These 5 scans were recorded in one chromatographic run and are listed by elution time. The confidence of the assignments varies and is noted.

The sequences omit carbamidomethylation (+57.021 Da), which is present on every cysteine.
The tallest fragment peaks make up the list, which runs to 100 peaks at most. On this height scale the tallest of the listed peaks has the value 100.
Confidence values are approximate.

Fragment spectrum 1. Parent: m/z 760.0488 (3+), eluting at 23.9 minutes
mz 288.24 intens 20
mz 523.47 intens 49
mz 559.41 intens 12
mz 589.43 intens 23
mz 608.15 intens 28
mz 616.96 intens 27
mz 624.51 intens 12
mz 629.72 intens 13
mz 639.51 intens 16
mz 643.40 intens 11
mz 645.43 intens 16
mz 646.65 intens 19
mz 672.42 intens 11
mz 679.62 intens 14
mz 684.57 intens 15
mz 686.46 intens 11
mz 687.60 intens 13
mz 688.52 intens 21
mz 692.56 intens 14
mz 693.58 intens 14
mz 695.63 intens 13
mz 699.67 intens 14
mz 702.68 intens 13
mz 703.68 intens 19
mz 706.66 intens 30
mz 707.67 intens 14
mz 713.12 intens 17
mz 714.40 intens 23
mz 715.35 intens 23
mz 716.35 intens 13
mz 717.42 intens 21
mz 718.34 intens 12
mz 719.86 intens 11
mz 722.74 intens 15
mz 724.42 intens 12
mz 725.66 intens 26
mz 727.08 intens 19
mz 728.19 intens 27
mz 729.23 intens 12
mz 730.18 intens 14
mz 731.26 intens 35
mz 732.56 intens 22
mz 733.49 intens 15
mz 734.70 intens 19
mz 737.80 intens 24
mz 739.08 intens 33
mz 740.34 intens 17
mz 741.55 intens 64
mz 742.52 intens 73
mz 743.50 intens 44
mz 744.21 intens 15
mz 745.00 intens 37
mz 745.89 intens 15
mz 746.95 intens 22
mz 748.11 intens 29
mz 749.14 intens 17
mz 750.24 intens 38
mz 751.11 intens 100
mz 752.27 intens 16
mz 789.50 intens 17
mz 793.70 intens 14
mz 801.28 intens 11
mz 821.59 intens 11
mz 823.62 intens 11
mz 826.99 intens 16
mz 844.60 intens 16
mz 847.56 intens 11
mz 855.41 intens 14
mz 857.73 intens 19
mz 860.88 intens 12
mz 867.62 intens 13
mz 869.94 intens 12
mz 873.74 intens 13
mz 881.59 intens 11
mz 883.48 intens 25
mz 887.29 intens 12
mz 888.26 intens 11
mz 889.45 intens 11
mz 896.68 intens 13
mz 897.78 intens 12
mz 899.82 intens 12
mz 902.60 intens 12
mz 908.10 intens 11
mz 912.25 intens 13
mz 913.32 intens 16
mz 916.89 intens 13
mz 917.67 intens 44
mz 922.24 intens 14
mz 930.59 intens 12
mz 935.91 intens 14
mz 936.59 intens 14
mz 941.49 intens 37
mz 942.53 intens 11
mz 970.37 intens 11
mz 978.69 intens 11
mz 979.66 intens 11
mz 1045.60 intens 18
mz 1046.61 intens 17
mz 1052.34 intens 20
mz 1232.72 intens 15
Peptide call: IRETM[Oxidation]AALQSDPQQQELFR via the M+1 peak
Certainty: near certain
Modified residues: oxidation on M5
Measured neutral mass: 2277.125 Da (M+1 peak)
Matched peaks: 692.56 [y5]; 1045.60 [y8]; 523.47 [y8(2+)]; 624.51 [y10(2+)]; 688.52 [y11(2+)]; 745.00 [y12(2+)]; 889.45 [y15(2+)]; 789.50 [b7]; 902.60 [b8]; 559.41 [b10(2+)]; 1232.72 [b11]; 616.96 [b11(2+)]; 793.70 [b14(2+)]; 857.73 [b15(2+)]; 922.24 [b16(2+)]; 978.69 [b17(2+)]; 1052.34 [b18(2+)]

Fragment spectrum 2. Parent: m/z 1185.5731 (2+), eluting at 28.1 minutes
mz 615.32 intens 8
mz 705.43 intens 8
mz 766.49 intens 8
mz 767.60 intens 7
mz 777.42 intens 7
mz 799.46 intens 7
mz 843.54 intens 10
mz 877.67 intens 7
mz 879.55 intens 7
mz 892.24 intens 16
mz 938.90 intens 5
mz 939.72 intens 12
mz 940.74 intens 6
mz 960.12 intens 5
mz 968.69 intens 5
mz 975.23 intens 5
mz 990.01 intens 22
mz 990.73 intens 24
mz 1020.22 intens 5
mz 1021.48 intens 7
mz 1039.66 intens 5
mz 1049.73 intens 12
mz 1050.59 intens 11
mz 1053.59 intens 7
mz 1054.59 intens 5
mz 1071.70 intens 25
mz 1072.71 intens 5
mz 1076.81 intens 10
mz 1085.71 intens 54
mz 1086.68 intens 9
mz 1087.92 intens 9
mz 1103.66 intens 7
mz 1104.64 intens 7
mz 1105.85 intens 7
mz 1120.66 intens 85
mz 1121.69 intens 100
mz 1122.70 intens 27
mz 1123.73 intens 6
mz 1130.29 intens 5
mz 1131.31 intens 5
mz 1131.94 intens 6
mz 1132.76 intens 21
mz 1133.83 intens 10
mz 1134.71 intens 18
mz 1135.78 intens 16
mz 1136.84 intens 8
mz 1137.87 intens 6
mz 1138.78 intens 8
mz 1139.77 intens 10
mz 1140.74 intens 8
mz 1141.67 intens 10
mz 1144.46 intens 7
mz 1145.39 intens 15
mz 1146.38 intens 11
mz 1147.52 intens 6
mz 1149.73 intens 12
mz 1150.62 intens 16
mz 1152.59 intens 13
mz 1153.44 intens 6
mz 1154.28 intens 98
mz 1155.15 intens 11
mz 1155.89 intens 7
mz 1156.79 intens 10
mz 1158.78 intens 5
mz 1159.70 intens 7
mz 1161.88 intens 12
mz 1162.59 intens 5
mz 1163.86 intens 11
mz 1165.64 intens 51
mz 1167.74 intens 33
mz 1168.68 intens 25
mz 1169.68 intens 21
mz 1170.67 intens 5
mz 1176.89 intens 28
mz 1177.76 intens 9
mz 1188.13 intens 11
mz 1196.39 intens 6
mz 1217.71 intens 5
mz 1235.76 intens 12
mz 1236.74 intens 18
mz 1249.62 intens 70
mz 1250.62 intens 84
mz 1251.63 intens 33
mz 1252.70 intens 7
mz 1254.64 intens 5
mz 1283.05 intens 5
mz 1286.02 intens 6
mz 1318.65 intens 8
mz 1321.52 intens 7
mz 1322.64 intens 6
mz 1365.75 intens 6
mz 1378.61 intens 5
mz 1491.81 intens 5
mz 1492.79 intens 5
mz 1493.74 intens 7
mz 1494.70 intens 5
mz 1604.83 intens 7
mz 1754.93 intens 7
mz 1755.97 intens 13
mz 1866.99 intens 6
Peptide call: AEREEYVQEDAGIIYVGSANR via the M+1 peak
Certainty: likely
Competing matches: AEREEYVQ[Deamidated]EDAGIIYVGSANR (long shot)
Either deamidation, or the instrument picked a heavier isotope.
Measured neutral mass: 2369.132 Da (M+1 peak)
Matched peaks, assuming the first: 766.49 [y7]; 879.55 [y8]; 1049.73 [y10]; 1120.66 [y11]; 1235.76 [y12]; 1492.79 [y14]; 1754.93 [y16]; 1149.73 [y20(2+)]; 615.32 [b5]; 1134.71 [b9]; 1249.62 [b10]; 1103.66 [y11-NH3]; 1217.71 [y12-H2O]; 1866.99 [y17-NH3]; 1135.78 [b9 M+1]

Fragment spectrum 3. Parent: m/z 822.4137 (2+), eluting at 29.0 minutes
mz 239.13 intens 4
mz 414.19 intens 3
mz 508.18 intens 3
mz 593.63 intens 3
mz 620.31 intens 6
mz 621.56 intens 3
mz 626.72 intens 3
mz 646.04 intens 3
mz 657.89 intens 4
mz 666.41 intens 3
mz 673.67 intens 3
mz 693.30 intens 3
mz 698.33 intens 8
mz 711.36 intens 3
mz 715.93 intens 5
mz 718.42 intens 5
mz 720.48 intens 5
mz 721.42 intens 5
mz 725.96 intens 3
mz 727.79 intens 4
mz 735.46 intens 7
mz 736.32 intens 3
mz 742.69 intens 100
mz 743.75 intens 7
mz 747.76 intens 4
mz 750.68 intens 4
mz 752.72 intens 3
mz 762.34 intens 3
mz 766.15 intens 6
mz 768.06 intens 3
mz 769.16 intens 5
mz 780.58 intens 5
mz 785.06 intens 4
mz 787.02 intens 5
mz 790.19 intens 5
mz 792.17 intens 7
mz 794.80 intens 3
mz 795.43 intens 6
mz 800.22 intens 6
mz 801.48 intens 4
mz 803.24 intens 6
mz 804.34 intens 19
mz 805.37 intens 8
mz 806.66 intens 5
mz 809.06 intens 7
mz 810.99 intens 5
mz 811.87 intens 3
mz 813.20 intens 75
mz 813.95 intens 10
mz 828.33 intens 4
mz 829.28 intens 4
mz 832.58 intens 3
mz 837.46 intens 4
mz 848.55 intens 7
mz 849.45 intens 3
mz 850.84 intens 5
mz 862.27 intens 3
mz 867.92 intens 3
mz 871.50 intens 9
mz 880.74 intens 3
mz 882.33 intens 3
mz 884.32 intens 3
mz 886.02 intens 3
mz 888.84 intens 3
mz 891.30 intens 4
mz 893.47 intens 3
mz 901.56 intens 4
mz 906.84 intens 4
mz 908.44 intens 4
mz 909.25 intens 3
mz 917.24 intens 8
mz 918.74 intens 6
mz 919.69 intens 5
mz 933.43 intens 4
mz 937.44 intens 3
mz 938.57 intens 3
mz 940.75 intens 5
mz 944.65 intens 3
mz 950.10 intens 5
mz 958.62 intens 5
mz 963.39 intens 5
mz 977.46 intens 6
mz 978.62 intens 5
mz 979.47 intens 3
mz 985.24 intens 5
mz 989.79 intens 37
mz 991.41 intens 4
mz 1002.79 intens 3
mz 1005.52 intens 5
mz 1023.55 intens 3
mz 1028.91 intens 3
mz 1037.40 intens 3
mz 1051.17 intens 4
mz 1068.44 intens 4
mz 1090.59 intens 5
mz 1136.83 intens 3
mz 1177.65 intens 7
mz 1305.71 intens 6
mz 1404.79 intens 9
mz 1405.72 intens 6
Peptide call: HTVQSLEIDLNSMR via the M+1 peak
Certainty: near certain
Modified residues: none
Measured neutral mass: 1642.813 Da (M+1 peak)
Matched peaks: 620.31 [y5]; 735.46 [y6]; 848.55 [y7]; 977.46 [y8]; 1090.59 [y9]; 1177.65 [y10]; 1305.71 [y11]; 1404.79 [y12]; 239.13 [b2]; 666.41 [b6]; 795.43 [b7]; 1023.55 [b9]; 718.42 [y6-NH3]; 1005.52 [b9-H2O]; 813.20 [prec-H2O(2+)]; 736.32 [y6 M+1]; 849.45 [y7 M+1]; 978.62 [y8 M+1]; 1405.72 [y12 M+1]

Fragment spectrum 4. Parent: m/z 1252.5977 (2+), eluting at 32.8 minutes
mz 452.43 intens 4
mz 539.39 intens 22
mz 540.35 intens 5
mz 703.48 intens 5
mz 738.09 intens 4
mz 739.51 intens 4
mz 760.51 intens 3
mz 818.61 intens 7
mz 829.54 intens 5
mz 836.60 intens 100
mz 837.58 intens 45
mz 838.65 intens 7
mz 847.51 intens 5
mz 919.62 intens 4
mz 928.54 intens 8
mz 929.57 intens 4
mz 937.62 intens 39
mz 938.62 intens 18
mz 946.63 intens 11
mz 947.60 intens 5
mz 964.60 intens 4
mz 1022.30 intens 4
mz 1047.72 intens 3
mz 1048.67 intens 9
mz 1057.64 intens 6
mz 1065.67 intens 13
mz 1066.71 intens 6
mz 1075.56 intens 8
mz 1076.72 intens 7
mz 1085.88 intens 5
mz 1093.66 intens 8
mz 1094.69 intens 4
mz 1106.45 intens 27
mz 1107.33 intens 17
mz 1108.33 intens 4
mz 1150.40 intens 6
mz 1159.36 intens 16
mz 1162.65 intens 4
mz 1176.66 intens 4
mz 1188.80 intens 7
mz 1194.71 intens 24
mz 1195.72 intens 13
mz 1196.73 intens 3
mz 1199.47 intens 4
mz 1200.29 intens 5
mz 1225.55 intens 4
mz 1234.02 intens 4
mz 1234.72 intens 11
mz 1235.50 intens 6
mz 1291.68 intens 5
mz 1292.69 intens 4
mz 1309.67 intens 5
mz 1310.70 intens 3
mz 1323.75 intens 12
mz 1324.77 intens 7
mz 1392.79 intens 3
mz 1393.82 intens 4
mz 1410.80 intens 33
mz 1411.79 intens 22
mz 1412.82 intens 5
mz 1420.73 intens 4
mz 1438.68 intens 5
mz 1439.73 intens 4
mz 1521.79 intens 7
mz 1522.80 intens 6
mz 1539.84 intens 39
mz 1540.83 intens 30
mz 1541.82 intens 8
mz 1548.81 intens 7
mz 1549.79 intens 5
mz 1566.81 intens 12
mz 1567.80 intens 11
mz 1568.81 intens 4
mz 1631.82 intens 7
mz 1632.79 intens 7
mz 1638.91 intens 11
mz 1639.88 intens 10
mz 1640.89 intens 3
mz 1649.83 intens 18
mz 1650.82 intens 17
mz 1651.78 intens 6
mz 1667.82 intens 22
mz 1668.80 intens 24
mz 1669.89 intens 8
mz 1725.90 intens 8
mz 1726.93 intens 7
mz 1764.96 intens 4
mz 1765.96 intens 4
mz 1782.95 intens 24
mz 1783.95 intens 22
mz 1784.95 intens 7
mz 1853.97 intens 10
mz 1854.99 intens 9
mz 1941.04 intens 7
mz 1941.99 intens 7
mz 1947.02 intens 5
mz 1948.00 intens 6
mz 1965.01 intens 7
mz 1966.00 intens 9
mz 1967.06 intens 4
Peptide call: VSFGATSAGSVESEEQTPSISGTFK via the M+1 peak
Certainty: near certain
Modified residues: none
Measured neutral mass: 2503.181 Da (M+1 peak)
Matched peaks: 452.43 [y4]; 539.39 [y5]; 739.51 [y7]; 836.60 [y8]; 937.62 [y9]; 1065.67 [y10]; 1194.71 [y11]; 1323.75 [y12]; 1410.80 [y13]; 1539.84 [y14]; 1638.91 [y15]; 1725.90 [y16]; 1782.95 [y17]; 1853.97 [y18]; 1941.04 [y19]; 1159.36 [y23(2+)]; 964.60 [b11]; 1093.66 [b12]; 1309.67 [b14]; 1438.68 [b15]; 1566.81 [b16]; 1667.82 [b17]; 1965.01 [b20]; 818.61 [y8-H2O]; 919.62 [y9-H2O]; 1047.72 [y10-H2O]; 1048.67 [y10-NH3]; 1176.66 [y11-H2O]; 1392.79 [y13-H2O]; 1393.82 [y13-NH3]; 1521.79 [y14-H2O]; 703.48 [b8-H2O]; 760.51 [b9-H2O]; 847.51 [b10-H2O]; 946.63 [b11-H2O]; 1075.56 [b12-H2O]; 1162.65 [b13-H2O]; 1291.68 [b14-H2O]; 1420.73 [b15-H2O]; 1548.81 [b16-H2O]; 1649.83 [b17-H2O]; 1947.02 [b20-H2O]; 540.35 [y5 M+1]; 837.58 [y8 M+1]; 938.62 [y9 M+1]; 1066.71 [y10 M+1]; 1076.72 [b12-H2O M+1]; 1094.69 [b12 M+1]; 1195.72 [y11 M+1]; 1292.69 [b14-H2O M+1]; 1310.70 [b14 M+1]; 1324.77 [y12 M+1]; 1411.79 [y13 M+1]; 1439.73 [b15 M+1]; 1540.83 [y14 M+1]; 1567.80 [b16 M+1]; 1639.88 [y15 M+1]; 1668.80 [b17 M+1]; 1726.93 [y16 M+1]; 1783.95 [y17 M+1]; 1854.99 [y18 M+1]; 1941.99 [y19 M+1]; 1966.00 [b20 M+1]

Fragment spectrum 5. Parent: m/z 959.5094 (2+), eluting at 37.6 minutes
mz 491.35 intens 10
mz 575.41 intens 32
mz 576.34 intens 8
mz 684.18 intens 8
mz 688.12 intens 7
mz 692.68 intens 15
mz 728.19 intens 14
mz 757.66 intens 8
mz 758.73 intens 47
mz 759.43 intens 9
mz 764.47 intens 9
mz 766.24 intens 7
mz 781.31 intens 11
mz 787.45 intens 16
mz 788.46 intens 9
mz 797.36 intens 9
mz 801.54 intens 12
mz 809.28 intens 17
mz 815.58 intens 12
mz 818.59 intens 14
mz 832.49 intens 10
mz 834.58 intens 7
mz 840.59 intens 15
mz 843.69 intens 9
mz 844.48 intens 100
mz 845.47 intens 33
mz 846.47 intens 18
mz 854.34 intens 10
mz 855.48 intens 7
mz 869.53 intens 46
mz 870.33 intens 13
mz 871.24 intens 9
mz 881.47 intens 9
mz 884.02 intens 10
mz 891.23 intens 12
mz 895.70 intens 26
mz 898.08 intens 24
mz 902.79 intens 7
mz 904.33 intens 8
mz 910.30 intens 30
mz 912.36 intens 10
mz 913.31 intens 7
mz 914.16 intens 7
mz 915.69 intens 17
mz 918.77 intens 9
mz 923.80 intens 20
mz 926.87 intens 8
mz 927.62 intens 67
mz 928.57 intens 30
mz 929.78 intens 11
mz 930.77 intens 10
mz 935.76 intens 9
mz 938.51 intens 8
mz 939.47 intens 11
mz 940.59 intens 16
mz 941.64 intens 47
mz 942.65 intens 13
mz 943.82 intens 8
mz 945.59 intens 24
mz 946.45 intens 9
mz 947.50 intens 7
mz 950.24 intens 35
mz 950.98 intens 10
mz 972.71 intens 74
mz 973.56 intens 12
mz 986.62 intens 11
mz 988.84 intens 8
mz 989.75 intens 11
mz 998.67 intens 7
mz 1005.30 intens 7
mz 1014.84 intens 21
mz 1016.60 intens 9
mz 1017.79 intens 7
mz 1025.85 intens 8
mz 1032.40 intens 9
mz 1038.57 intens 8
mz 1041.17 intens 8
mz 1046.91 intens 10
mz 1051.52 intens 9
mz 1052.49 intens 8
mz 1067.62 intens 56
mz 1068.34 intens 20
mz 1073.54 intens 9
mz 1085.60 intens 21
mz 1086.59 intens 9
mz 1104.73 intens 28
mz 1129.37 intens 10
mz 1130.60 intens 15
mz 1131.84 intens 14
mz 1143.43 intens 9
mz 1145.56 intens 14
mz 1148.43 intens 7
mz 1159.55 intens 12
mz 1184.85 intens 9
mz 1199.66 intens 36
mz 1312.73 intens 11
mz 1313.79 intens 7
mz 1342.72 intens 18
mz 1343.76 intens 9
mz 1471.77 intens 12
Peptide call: GFLSEALNLKGPDESIAR via the M+1 peak
Certainty: near certain
Modified residues: none
Measured neutral mass: 1917.004 Da (M+1 peak)
Matched peaks: 575.41 [y5]; 787.45 [y7]; 844.48 [y8]; 972.71 [y9]; 1085.60 [y10]; 1199.66 [y11]; 1312.73 [y12]; 692.68 [y13(2+)]; 832.49 [b8]; 945.59 [b9]; 1130.60 [b11]; 1342.72 [b13]; 1471.77 [b14]; 927.62 [b9-H2O]; 950.24 [prec-H2O(2+)]; 576.34 [y5 M+1]; 788.46 [y7 M+1]; 845.47 [y8 M+1]; 946.45 [b9 M+1]; 973.56 [y9 M+1]; 1086.59 [y10 M+1]; 1313.79 [y12 M+1]; 1343.76 [b13 M+1]

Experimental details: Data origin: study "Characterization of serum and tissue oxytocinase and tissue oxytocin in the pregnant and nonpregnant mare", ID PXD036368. Taxonomy: Equus caballus. Protein digestion was performed with trypsin. Instrument used: Orbitrap Fusion. Fragment m/z values are accurate only to about 0.5.